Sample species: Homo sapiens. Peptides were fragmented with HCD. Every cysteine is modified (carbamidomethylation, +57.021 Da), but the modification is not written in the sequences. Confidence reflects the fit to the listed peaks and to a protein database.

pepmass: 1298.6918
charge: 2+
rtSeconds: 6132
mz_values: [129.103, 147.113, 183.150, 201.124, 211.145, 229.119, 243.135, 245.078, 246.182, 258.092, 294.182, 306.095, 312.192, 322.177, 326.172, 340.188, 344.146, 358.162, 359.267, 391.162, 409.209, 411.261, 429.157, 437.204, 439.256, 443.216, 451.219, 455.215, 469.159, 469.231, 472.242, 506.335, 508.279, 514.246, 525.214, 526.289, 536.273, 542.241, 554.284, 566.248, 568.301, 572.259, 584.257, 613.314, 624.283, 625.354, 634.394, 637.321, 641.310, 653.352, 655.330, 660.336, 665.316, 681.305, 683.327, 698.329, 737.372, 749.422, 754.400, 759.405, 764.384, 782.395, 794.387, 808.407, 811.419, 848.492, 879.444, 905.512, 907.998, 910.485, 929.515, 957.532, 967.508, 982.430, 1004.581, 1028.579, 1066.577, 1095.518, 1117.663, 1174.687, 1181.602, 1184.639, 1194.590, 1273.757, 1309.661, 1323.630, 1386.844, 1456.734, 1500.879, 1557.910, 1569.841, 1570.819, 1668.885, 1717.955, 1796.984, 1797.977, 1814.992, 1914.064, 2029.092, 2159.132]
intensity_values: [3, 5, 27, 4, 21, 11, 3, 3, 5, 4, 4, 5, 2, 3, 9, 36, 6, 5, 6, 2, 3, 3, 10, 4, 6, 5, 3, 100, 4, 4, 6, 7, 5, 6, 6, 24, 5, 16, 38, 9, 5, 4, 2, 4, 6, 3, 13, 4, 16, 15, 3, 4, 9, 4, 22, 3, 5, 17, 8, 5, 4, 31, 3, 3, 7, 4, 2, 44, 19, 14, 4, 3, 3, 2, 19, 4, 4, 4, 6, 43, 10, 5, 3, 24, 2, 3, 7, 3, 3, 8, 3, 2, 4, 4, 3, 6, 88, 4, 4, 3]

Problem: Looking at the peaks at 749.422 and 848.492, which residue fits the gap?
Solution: For a gap of 99.070, the match is valine (V), with residue mass 99.068.

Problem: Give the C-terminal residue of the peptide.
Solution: K, lysine.

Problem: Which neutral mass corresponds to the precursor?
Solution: Take the m/z, subtract 1.00728, multiply what remains by 2, and you get 2595.369 Da.

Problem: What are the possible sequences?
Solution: VEPIEDVPCGNIVGLVGVDQFLVK
How sure: confident, 99%

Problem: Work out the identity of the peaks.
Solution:
147.113  y1+
246.182  y2+
359.267  y3+
506.335  y4+
634.394  y5+
749.422  y6+
848.492  y7+
905.512  y8+
1004.581  y9+
1117.663  y10+
1174.687  y11+
1273.757  y12+
1386.844  y13+
1500.879  y14+
1557.910  y15+
1814.992  y17+
907.998  y17++
1914.064  y18+
957.532  y18++
2029.092  y19+
1184.639  y22++
229.119  b2+
326.172  b3+
439.256  b4+
568.301  b5+
683.327  b6+
782.395  b7+
879.444  b8+
1323.630  b12+
129.103  y1-H2O+
1796.984  y17-H2O+
1797.977  y17-NH3+
665.316  b6-H2O+
764.384  b7-H2O+
201.124  a2+
411.261  a4+
655.330  a6+
754.400  a7+
183.150  internal PI-CO
211.145  internal PI
243.135  internal IE
245.078  internal ED
258.092  internal PC
322.177  internal EPI-H2O
340.188  internal EPI
344.146  internal EDV
358.162  internal IED
391.162  internal DQF
429.157  internal PCGN
455.215  internal PIED
469.231  internal EPIE
542.241  internal PCGNI
554.284  internal PIEDV
641.310  internal PCGNIV

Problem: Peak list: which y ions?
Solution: y1, y2, y3, y4, y5, y6, y7, y8, y9, y10, y11, y12, y13, y14, y15, y17, y18, y19 and y22.